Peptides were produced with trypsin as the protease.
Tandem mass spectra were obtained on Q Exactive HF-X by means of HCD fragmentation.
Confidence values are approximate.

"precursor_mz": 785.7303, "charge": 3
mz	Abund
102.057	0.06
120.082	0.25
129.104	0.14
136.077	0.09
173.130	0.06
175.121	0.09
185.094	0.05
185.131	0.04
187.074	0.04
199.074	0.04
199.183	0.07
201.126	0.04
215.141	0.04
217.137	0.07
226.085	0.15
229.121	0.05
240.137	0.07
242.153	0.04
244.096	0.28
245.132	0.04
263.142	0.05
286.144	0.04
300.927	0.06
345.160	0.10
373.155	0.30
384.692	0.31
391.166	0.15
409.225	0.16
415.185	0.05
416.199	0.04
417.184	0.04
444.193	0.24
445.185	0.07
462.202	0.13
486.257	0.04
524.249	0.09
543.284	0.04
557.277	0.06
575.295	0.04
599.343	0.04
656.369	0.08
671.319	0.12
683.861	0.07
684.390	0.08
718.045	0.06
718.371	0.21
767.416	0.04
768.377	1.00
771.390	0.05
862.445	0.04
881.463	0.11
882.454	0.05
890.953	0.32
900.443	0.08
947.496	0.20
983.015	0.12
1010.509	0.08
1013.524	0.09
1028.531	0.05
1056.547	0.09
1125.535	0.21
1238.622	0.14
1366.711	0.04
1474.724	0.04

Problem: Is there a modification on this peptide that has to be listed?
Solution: Nope.

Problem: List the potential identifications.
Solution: ENFAIGEVEKIDEIPFDFSR
Conf.: almost certain
Next best: -

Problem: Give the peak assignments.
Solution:
102.057: a1
120.082: Imm-F
175.121: y1
185.131: int(AI)
187.074: int(GE)
201.126: int(EV-CO)
217.137: int(PF-CO)
226.085: b2-H2O
229.121: int(EV)
242.153: int(AIG)
244.096: b2
245.132: int(PF)
286.144: int(GEV)
373.155: b3-H2O
384.692: y6++
391.166: b3
409.225: y3
415.185: int(GEVE)
444.193: b4-H2O
462.202: b4
524.249: y4
557.277: b5-H2O
575.295: b5
671.319: y5
683.861: y11++
768.377: y6
862.445: y14++
881.463: y7
890.953: y15++
947.496: y16++
983.015: y17++
1010.509: y8
1056.547: y18++
1125.535: y9
1238.622: y10
1366.711: y11
1474.724: b13